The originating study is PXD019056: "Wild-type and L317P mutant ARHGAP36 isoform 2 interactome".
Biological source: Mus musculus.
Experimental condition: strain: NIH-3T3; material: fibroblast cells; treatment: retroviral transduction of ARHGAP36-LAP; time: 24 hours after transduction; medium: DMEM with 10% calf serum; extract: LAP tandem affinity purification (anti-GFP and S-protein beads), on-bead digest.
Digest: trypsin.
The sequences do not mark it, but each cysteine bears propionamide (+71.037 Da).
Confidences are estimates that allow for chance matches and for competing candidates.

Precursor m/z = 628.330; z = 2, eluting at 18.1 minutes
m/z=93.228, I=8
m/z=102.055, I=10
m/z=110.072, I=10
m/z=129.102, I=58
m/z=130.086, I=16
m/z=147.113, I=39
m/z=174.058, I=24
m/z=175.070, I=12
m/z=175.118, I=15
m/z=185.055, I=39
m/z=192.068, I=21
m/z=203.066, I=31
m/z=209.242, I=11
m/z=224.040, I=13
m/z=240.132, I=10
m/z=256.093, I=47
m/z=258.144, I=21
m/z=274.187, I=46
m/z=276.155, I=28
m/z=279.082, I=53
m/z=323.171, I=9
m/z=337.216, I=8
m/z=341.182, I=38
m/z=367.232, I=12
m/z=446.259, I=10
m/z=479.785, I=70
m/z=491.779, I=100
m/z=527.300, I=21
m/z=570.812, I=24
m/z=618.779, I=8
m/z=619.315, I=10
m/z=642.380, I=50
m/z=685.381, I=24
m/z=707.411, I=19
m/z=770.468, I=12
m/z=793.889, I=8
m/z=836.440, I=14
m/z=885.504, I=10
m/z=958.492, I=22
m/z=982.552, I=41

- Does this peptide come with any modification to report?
  No, none to report.

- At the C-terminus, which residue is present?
  It is lysine (K).

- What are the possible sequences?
  1. DSAPDKPVAVEK, 0.99

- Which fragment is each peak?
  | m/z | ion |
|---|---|
| 102.055 | E immonium |
| 129.102 | y(1)-H2O |
| 130.086 | y(1)-NH3 |
| 147.113 | y(1) |
| 175.070 | a(2) |
| 185.055 | b(2)-H2O |
| 203.066 | b(2) |
| 256.093 | b(3)-H2O |
| 258.144 | y(2)-H2O |
| 276.155 | y(2) |
| 341.182 | int. PDK |
| 367.232 | int. PVAV |
| 446.259 | y(4) |
| 491.779 | y(9)²⁺ |
| 527.300 | y(10)²⁺ |
| 570.812 | y(11)²⁺ |
| 619.315 | parent-H2O²⁺ |
| 642.380 | y(6) |
| 770.468 | y(7) |
| 885.504 | y(8) |
| 982.552 | y(9) |

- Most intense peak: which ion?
  The annotation at m/z 491.779 is y(9)²⁺, which stands for the last 9 residues (PDKPVAVEK), charge 2+.